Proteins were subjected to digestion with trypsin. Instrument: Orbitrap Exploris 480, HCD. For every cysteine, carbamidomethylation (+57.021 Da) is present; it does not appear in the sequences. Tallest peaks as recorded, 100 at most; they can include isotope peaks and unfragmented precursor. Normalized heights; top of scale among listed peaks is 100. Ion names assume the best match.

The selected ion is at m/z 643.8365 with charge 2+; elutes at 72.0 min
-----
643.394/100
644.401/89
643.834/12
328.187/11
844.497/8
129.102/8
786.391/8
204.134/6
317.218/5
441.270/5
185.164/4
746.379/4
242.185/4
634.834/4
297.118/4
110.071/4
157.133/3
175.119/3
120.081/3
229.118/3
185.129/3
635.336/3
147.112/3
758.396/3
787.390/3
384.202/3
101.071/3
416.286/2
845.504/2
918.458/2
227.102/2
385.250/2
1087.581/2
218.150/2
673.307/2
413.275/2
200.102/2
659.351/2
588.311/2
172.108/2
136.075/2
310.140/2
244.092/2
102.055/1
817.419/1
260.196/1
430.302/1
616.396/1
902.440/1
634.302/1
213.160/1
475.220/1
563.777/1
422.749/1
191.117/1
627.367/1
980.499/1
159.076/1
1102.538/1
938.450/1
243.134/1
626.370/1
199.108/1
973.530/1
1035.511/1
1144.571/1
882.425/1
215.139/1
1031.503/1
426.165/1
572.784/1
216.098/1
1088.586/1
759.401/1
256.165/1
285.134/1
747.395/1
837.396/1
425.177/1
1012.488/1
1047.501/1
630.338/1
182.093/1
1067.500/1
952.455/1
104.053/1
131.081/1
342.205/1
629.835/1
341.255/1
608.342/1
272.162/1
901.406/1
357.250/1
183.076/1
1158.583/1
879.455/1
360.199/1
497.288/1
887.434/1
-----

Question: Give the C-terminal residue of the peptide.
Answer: Lysine, symbol K.

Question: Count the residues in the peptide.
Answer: Length: 12 residues.

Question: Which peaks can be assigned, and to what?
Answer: [(147.112, "y1"), (218.150, "y2"), (317.218, "y3"), (430.302, "y4"), (616.396, "y6"), (844.497, "y8"), (422.749, "y8^2"), (973.530, "y9"), (1087.581, "y10"), (200.102, "b2"), (129.102, "y1-H2O"), (413.275, "y4-NH3"), (182.093, "b2-H2O"), (183.076, "b2-NH3"), (297.118, "b3-NH3"), (425.177, "b4-H2O"), (426.165, "b4-NH3"), (952.455, "b9-H2O"), (101.071, "a1"), (172.108, "a2"), (634.834, "parent-H2O^2"), (102.055, "imm E"), (104.053, "imm M"), (635.336, "parent-H2O^2 iso1"), (845.504, "y8 iso1"), (1088.586, "y10 iso1")]

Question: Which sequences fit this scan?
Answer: QANEPMSVLVAK
Confidence: fairly high
Further peaks fit a co-eluting peptide: MRNDVGLPETASALDNAR (3+, m/z 643.99): y1 175.119, y3 360.199, y5 588.311, b6 673.307, y7 746.379, b7 786.391, y8 817.419, y9 918.458, b9 1012.488, y10 1047.501